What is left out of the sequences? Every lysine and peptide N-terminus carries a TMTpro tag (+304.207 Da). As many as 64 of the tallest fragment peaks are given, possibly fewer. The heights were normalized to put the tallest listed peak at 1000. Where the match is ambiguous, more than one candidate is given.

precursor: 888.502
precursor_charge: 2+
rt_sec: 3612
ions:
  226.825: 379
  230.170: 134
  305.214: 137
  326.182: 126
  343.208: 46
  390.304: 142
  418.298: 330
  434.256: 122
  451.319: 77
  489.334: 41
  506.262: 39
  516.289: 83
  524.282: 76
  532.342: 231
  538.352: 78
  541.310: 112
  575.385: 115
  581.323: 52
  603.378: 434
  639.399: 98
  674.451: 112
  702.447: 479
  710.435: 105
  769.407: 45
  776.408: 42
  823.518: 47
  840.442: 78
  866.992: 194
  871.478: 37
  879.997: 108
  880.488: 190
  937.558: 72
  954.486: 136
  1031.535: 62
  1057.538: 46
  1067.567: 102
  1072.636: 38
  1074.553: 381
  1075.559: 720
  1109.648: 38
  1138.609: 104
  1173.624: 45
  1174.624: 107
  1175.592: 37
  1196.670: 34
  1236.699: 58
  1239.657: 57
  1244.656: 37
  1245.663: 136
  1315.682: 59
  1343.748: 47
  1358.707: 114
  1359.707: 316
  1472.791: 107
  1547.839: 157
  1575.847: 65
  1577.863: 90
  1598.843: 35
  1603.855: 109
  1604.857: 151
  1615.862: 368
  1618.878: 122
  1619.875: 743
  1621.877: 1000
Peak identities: [(305.214, "whole tag"), (326.182, "y3-NH3"), (343.208, "y3"), (390.304, "a1"), (418.298, "b1"), (524.282, "y5-NH3"), (532.342, "b2"), (541.310, "y5"), (575.385, "a3"), (603.378, "b3"), (674.451, "a4"), (702.447, "b4"), (1057.538, "y10-NH3"), (1072.636, "b8"), (1074.553, "y10"), (1173.624, "y11"), (1244.656, "y12"), (1358.707, "y13")]
Match: LNAVPTTAYPTPAR
Conf.: 99%
Formula: C74[13C]7H131N19[15N]2O23
Monoisotopic mass: 1774.9902 Da
Measured neutral mass: 1774.989 Da
Residues whose order the peaks leave open: P5-A8, P10-T11, P12-R14

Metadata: Cleavage enzyme: trypsin. Source instrument: Orbitrap Fusion Lumos.